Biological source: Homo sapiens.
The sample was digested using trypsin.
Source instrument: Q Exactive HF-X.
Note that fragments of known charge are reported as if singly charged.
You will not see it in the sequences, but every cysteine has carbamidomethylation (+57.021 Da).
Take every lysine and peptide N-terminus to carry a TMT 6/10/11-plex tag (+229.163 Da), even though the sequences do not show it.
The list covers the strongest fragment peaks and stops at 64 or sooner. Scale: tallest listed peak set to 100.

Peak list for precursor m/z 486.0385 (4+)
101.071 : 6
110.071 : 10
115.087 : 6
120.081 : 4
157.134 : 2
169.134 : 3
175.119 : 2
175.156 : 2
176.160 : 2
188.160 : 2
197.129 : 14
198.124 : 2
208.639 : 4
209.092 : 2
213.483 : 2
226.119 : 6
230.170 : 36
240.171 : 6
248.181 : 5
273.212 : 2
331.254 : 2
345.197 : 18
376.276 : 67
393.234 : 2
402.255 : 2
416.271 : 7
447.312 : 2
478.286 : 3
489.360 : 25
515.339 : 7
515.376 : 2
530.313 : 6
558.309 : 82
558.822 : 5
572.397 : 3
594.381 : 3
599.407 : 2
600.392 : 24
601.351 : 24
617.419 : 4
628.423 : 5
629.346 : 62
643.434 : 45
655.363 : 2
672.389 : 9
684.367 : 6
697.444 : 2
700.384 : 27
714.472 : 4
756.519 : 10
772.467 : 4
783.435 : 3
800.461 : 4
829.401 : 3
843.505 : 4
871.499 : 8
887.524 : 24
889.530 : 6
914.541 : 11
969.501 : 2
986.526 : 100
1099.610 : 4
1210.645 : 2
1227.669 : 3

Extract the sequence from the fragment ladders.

Neutral mass 1940.125 Da (precursor m/z 486.0385, 4+).

y ions in order from the C-terminus, measured from water plus a proton (19.018):
y1 376.276: +357.258 = K(+229.16)
y2 489.360: +113.084 = L/I
y3 617.419: +128.059 = Q
y4 714.472: +97.053 = P
What is left from the last y ion to MH+: 1226.66 = residues left unassigned

b ladder from the N-terminus, baseline proton = 1.007:
b(n) 800.461: +799.454 = residues left unassigned
b(n) 871.499: +71.038 = A
b(n) 986.526: +115.027 = D
b(n) 1099.610: +113.084 = L/I
b(n) 1227.669: +128.059 = Q

Partial sequence: (799.454 Da)ADLQPQLK. Read L as L or I.

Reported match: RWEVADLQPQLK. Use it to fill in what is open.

Gap 799.454 -> (tmt)-RWEV (799.454)
Its calculated mass is 1940.125 Da, and the precursor gives 1940.125.

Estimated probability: 99%
Peaks accounted for:
376.276	y1
489.360	y2
617.419	y3
714.472	y4
800.461	b4
871.499	b5
986.526	b6
1099.610	b7
1227.669	b8
783.435	b11^2
599.407	y3-H2O
600.392	y3-NH3
697.444	y4-NH3
684.367	b3-NH3
969.501	b6-NH3
1210.645	b8-NH3
772.467	a4
843.505	a5
101.071	Imm-Q
230.170	intact tag